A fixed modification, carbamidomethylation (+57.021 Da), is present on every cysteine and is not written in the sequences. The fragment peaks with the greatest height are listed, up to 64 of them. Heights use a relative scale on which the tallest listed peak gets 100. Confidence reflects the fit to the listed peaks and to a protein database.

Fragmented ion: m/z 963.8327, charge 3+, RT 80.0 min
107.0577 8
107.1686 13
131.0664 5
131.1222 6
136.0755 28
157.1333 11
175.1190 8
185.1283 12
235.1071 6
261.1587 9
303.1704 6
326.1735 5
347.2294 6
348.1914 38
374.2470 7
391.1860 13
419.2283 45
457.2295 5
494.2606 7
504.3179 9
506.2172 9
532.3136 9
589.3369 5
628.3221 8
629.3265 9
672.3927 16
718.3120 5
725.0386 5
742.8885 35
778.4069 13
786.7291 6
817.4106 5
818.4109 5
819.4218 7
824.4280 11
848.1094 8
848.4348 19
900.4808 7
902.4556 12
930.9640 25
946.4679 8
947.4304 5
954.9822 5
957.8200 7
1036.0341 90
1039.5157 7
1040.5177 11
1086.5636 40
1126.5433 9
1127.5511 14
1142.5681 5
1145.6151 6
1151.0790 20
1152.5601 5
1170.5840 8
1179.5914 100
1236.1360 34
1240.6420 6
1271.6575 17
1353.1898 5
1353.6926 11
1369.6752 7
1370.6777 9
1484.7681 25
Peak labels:
175.1190,y1
506.2172,y4
718.3120,y6
930.9640,y16^2
1036.0341,y18^2
1086.5636,y19^2
1151.0790,y20^2
1179.5914,y21^2
1236.1360,y22^2
1271.6575,y23^2
1353.1898,y24^2
902.4556,y24^3
185.1283,b2
348.1914,b3
419.2283,b4
532.3136,b5
589.3369,b6
819.4218,b8
1142.5681,y20-NH3^2
1170.5840,y21-H2O^2
157.1333,a2
504.3179,a5
957.8200,parent-H2O^3
235.1071,int YA
326.1735,int PVE
136.0755,imm Y
1353.6926,y24^2 isotope
Possible peptides: {"ALYALGETPLPHSIINRPVEPDDSER": "90%"}
PTMs: none; Precursor mass error: +3.3 ppm; Matched intensity: 62%; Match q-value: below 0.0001; Taxon: Bacteroides intestinalis; Measured neutral mass: 2888.476 Da; Residues the ladder does not order: A1-L2, P9-L10, P11-E20, P21-D22, D23-E25

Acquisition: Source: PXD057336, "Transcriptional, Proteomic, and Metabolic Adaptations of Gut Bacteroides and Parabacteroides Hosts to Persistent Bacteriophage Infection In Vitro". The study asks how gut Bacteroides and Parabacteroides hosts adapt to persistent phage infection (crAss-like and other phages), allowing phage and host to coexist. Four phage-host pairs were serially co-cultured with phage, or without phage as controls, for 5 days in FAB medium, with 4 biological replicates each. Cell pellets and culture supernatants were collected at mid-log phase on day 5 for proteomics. The digestion used trypsin. Note that the data were acquired on Orbitrap Exploris 480 with HCD fragmentation.